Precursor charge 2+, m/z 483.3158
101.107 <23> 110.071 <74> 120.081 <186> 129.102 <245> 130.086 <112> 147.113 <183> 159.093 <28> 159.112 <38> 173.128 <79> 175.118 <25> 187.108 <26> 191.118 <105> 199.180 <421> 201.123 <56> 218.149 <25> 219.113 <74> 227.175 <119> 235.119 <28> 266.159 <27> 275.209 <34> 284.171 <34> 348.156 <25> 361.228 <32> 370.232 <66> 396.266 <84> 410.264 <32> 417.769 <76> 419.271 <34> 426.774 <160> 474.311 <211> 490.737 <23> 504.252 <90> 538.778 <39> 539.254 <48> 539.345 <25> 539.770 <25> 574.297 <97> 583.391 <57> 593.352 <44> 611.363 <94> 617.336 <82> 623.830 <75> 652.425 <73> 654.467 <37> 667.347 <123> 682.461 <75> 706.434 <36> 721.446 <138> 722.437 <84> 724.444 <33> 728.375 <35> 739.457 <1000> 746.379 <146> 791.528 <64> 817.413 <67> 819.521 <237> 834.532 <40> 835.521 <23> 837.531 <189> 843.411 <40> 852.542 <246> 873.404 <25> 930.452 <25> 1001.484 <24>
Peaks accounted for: 147.113 -> y1 +K; 284.171 -> y2 +H; 539.345 -> y4 +RV; 652.425 -> y5 +L; 739.457 -> y6 +S; 370.232 -> y6^2; 852.542 -> y7 +L; 426.774 -> y7^2; 227.175 -> b2 +LL; 583.391 -> b5 +SLR; 682.461 -> b6 +V; 819.521 -> b7 +H; 410.264 -> b7^2; 129.102 -> y1-18; 130.086 -> y1-17; 266.159 -> y2-18; 721.446 -> y6-18; 722.437 -> y6-17; 361.228 -> y6-18^2; 834.532 -> y7-18; 835.521 -> y7-17; 417.769 -> y7-18^2; 199.180 -> a2; 654.467 -> a6; 791.528 -> a7; 474.311 -> prec-18^2; 173.128 -> internal LS-28; 201.123 -> internal LS; 101.107 -> immonium K; 110.071 -> immonium H
Peptide candidates: {"LLSLRVHK": 0.99}
Molecular formula: C44H80N14O10
Explained intensity: 66%
Backbone bonds with an ion: 7 of 7
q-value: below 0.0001
Species: Akkermansia muciniphila
Observed mass: 964.617 Da
Order taken from the database: none
Looks chimeric with: FAELSQNR/2 at m/z 482.75, with 175.118 -> y1; 219.113 -> b2; 348.156 -> b3; 504.252 -> y4; 617.336 -> y5; 746.379 -> y6; 817.413 -> y7

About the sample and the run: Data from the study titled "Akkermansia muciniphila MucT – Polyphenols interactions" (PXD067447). Sample species: Akkermansia muciniphila ATCC BAA-835. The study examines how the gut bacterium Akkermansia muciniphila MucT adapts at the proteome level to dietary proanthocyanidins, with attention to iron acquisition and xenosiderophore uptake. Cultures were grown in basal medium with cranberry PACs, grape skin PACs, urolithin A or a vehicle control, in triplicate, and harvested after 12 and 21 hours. Sample conditions: strain: MucT (ATCC BAA-835); material: cells; medium: basal medium; treatment: vehicle control; time: 21 h. The digest was prepared with trypsin. Acquisition details: instrument Orbitrap Exploris 480, fragmentation HCD.